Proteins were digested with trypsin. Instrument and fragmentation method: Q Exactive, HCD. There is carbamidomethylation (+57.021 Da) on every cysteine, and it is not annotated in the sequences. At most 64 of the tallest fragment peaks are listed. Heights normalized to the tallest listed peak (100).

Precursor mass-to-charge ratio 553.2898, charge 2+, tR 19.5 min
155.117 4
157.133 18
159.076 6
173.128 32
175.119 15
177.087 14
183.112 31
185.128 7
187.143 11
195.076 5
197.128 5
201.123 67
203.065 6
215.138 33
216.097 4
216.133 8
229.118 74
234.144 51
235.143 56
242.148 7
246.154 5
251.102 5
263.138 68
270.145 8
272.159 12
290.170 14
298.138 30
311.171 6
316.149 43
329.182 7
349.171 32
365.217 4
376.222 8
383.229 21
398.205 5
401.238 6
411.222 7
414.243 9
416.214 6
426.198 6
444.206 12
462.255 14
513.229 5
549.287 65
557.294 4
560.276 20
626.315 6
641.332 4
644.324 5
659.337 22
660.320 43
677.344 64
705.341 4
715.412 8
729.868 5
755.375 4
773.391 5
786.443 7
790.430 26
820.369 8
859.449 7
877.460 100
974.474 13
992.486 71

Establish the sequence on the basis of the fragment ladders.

The 2+ precursor at m/z 553.2898 corresponds to a neutral mass of 1104.565 Da.

Starting from water plus a proton (19.018), the y series reads from the C-terminus:
y2 234.144: +215.126 = a gap that may be K + S (this step gives no order)
y3 349.171: +115.027 = D
y4 462.255: +113.084 = L/I
y5 549.287: +87.032 = S
y6 677.344: +128.057 = Q
y7 790.430: +113.086 = L/I
y8 877.460: +87.030 = S
y9 992.486: +115.026 = D
What remains between the final y ion and the whole peptide (MH+)? 113.09 = L/I

b ions in order from the N-terminus, measured from a proton (1.007):
b2 229.118: +228.111 = a gap that may be D + L/I, or E + V, or M + P (this step gives no order)
b3 316.149: +87.031 = S
b5 557.294: +241.145 = a gap that may be L/I + Q (this step gives no order)
b6 644.324: +87.030 = S

Result: LDSLQSLD<gap 215.126>, incomplete where a mass is shown. Read L as L or I.

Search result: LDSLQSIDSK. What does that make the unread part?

215.126 = SK (calculated 215.127)
Whole peptide: calculated 1104.566 Da, measured 1104.565.

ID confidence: 0.99
Identified fragments: y8 at 877.460, b2 at 229.118, y9 at 992.486, a2 at 201.123, y5 at 549.287, y6 at 677.344, y2 at 234.144, y6-NH3 at 660.320, b3 at 316.149, y3 at 349.171, b3-H2O at 298.138, y7 at 790.430, y6-H2O at 659.337, y4 at 462.255, y9-H2O at 974.474, int(DSLQ) at 444.206, y2-H2O at 216.133, y8-H2O at 859.449, int(SLQ) at 329.182, int(LQ) at 242.148, b4-H2O at 411.222, int(SLQ-H2O) at 311.171, int(SLQS) at 416.214, int(DS) at 203.065, b6-H2O at 626.315, b6 at 644.324, b5 at 557.294, int(QS) at 216.097